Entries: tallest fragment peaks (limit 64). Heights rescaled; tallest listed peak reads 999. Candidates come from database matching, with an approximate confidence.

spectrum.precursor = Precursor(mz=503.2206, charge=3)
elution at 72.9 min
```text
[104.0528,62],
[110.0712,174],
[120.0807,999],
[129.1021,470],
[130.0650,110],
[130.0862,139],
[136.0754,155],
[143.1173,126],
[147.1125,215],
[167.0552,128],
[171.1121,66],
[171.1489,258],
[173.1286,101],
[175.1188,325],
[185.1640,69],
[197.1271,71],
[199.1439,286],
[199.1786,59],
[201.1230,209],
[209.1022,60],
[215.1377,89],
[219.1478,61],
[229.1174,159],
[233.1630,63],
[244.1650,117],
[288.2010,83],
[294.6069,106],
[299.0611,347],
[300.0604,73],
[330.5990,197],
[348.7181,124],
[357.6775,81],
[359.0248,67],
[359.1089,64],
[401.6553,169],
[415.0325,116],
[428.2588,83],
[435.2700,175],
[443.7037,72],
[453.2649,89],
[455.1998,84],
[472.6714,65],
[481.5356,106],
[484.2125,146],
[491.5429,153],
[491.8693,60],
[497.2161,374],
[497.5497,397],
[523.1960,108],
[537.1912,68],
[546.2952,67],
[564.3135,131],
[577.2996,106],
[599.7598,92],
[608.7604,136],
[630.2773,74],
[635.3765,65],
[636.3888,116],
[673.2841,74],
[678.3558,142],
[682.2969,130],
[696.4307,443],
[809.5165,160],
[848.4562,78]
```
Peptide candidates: {"GSFSQDGINEFLR with a calcium ion in place of two protons (+37.947 Da) (unlocalised)": "good"}
From protein: Protein disulfide-isomerase A6 homolog (100113567, A0A7M7LJ81); Location: 373-385; Protein's organism: Nasonia vitripennis; Neutral mass: 1506.640 Da
Peak annotations: F immonium (120.08), y1 (175.12), y2 (288.20), y3 (435.27), y11+++ (455.20), y12+++ (484.21), precursor-H2O+++ (497.22), precursor-NH3+++ (497.55), y4-H2O (546.30), y4 (564.31), y10-H2O++ (599.76), y10++ (608.76), y11-H2O++ (673.28), y5 (678.36), y11++ (682.30), y7 (848.46)

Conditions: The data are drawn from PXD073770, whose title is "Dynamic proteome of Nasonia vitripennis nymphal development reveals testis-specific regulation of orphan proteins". Sample organism: Nasonia vitripennis. Protein digestion was performed with trypsin. The mass spectrometer used for acquisition was Q Exactive HF.